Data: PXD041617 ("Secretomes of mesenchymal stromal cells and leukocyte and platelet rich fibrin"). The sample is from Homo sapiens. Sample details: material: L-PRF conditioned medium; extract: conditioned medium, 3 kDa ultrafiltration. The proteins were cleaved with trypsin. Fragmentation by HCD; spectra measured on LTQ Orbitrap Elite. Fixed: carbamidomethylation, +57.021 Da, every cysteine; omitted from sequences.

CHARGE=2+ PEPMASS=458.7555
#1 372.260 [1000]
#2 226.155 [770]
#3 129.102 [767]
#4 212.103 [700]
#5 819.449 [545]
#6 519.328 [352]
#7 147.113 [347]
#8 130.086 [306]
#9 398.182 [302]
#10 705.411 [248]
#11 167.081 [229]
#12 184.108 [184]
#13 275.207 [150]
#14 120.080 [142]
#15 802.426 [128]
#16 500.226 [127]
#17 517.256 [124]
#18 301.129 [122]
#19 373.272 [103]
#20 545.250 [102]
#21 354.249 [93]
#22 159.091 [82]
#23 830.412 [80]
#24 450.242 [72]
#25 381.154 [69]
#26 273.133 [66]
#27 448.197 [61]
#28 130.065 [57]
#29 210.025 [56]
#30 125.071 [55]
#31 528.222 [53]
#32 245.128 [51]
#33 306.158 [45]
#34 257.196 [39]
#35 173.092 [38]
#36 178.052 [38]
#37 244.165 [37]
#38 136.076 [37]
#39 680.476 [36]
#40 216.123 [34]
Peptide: PNWFPKK (firm)
Molecular formula: C46H65N11O9
Calculated monoisotopic mass: 915.4967 Da
Bond coverage: 6 of 6
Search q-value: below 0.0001
Protein's organism: Homo sapiens
Observed mass: 915.496 Da
Cleavage: one end was not made by the enzyme
Peak assignments: 120.08 is F immonium; 129.10 is y1-H2O; 130.09 is y1-NH3; 147.11 is y1; 159.09 is W immonium; 184.11 is a2; 212.10 is b2; 226.16 is internal PK; 245.13 is internal FP; 257.20 is y2-H2O; 273.13 is internal NW-CO; 275.21 is y2; 301.13 is internal NW; 354.25 is y3-H2O; 372.26 is y3; 381.15 is b3-NH3; 398.18 is b3; 448.20 is internal NWF; 450.24 is parent-NH3++; 517.26 is a4; 519.33 is y4; 528.22 is b4-NH3; 545.25 is b4; 705.41 is y5; 802.43 is y6-NH3; 819.45 is y6